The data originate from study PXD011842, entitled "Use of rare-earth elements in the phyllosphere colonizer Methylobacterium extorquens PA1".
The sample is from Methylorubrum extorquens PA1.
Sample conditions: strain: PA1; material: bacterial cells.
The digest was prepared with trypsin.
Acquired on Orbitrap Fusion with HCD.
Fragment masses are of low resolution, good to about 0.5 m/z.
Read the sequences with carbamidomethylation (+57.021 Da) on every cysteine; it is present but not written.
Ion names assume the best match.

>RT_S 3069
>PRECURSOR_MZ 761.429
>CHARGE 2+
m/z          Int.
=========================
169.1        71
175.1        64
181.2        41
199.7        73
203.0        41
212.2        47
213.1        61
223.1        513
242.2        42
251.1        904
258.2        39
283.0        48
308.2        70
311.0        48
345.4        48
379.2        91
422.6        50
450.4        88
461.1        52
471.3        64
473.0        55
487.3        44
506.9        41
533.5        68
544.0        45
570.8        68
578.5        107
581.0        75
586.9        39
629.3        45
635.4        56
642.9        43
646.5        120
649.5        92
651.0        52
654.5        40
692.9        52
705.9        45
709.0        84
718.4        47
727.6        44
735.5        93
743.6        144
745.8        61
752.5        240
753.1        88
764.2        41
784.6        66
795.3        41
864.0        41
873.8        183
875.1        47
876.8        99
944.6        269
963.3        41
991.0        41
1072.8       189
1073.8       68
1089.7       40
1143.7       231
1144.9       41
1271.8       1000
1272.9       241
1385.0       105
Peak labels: 175.1 y1 | 533.5 y5 | 646.5 y6 | 873.8 y8 | 944.6 y9 | 473.0 y9++ | 1072.8 y10 | 1143.7 y11 | 1271.8 y13 | 1385.0 y14 | 251.1 b2 | 308.2 b3 | 379.2 b4 | 450.4 b5 | 578.5 b6 | 649.5 b7 | 876.8 b9 | 223.1 a2 | 735.5 a8 | 752.5 prec-H2O++ | 1073.8 y10 13C | 1144.9 y11 13C | 1272.9 y13 13C
First choice: HLGAAQANLLSGTLR
Assignment confidence: 0.99
Mods: none
Theoretical neutral mass: 1520.8423 Da
Bond coverage: 10 of 14
Observed mass: 1520.843 Da
Residues whose order the peaks leave open: N8-L9, S11-L14